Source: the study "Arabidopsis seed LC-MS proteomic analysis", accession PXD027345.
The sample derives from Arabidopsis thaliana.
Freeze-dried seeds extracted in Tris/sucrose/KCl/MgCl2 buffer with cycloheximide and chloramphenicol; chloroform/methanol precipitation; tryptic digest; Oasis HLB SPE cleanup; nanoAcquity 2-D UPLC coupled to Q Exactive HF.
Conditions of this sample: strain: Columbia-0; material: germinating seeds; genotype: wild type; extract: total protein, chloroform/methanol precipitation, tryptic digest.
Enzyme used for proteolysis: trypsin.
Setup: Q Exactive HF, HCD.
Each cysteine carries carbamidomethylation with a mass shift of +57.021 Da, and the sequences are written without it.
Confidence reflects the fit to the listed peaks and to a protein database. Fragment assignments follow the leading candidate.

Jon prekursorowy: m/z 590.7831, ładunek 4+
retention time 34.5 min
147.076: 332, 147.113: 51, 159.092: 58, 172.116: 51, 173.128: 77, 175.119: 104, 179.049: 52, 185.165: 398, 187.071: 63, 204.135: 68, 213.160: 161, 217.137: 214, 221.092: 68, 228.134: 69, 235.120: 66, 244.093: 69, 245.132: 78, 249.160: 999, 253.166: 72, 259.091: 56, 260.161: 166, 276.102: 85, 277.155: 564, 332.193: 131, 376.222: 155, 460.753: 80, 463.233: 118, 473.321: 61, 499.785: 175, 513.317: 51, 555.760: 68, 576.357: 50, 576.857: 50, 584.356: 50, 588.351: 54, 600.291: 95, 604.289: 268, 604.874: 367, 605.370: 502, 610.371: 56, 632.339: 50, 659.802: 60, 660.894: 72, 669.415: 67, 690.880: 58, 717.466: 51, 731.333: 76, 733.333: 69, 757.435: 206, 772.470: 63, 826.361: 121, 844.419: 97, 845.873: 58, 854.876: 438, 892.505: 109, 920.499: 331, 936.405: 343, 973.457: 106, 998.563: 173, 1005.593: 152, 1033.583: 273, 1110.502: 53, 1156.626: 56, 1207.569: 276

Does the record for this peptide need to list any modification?
The answer is no.

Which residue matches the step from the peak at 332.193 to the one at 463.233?
The interval measures 131.040 and matches methionine (M), residue mass 131.040.

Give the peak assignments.
y1 147.113
y2 204.135
y4 332.193
y5 463.233
y6 600.291
y7 731.333
y8 844.419
y9 973.457
y10++ 555.760
y11 1207.569
y11++ 604.289
y13++ 733.333
y15++ 826.361
y16++ 854.876
y17++ 936.405
b2 277.155
b3 376.222
y12-H2O++ 659.802
y16-H2O++ 845.873
a2 249.160
internal IV-CO 185.165
internal GE 187.071
internal IV 213.160
internal LM-CO 217.137
internal YG 221.092
internal PH 235.120
internal GGE 244.093
internal LM 245.132
internal EE 259.091

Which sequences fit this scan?
- YIVIYGGEEEPHELMHMGAGK (99%)

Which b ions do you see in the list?
b2 and b3.

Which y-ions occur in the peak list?
y1, y2, y4, y5, y6, y7, y8, y9, y10, y11, y13, y15, y16 and y17.

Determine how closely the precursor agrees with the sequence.
Calc. m/z 590.7817, error +2.4 ppm.